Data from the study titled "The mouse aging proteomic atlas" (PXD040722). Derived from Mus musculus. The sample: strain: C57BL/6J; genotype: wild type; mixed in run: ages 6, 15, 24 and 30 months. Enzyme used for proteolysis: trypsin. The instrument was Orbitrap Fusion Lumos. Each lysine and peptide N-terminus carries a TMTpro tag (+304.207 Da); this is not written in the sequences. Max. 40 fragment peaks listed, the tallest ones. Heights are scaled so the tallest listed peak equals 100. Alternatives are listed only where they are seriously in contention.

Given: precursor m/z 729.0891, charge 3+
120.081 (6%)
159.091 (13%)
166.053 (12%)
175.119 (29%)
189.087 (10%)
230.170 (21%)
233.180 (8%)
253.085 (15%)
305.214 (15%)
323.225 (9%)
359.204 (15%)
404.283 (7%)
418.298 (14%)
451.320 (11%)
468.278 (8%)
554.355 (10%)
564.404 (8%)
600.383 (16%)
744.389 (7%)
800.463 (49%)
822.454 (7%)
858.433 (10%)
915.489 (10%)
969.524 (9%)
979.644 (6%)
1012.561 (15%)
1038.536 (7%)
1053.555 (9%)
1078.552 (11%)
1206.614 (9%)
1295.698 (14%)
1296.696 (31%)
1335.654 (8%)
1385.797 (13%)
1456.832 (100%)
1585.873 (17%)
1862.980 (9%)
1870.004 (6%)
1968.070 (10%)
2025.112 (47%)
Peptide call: LKEQYDAELQALR
How sure: 99%
PTMs: only the fixed ones
Chemical formula: C85[13C]14H163N21[15N]4O29
Theoretical neutral mass: 2184.2400 Da
Explained intensity: 49%
Backbone bonds with an ion: 9 of 12
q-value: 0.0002
Source protein: Cingulin-like protein 1 (Cgnl1, Q6AW69)
Location: 777-789
Organism: Mus musculus
Precursor neutral mass: 2184.245 Da
Order not shown by the fragments: L9-L12
Assignments: 175.119 [y1], 600.383 [y5], 800.463 [y7], 915.489 [y8], 1078.552 [y9], 1206.614 [y10], 1335.654 [y11], 418.298 [b1], 979.644 [b3], 554.355 [b4^2], 1385.797 [b6], 1456.832 [b7], 1585.873 [b8], 305.214 [intact tag]